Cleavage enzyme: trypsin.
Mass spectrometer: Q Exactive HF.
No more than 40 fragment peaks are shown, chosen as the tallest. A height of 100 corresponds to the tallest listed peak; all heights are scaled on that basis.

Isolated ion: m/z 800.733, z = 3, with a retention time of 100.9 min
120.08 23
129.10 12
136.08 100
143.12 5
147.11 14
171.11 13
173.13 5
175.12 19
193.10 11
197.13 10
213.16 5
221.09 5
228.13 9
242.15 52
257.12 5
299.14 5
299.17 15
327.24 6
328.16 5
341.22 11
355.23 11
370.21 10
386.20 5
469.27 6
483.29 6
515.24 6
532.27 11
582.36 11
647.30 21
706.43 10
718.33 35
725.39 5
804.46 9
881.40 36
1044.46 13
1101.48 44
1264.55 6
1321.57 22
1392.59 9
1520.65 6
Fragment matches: 147.11 -> y1 +K; 532.27 -> y4 +QQE; 647.30 -> y5 +D; 718.33 -> y6 +A; 881.40 -> y7 +Y; 1044.46 -> y8 +Y; 1101.48 -> y9 +G; 1264.55 -> y10 +Y; 1321.57 -> y11 +G; 1392.59 -> y12 +A; 1520.65 -> y14 +GA; 242.15 -> b3 +GAL; 355.23 -> b4 +I; 483.29 -> b6 +GA; 582.36 -> b7 +V; 129.10 -> y1-H2O; 386.20 -> y3-H2O; 515.24 -> y4-NH3; 327.24 -> a4; 143.12 -> int IG-CO; 171.11 -> int IG; 193.10 -> int GY-CO; 221.09 -> int GY; 228.13 -> int GAV; 257.12 -> int QQ; 299.17 -> int VAGA; 341.22 -> int IGAV; 136.08 -> immonium Y
Top candidate: GALIGAVVAGAGAAGYGYYADQQEK
Reliability: secure, 99%
Modified residues: none | Calculated mass: 2399.1757 Da | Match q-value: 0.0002 | Stretches of unproven order: G1-L3, G5-A6, V8-A11, G12-A13, Q22-E24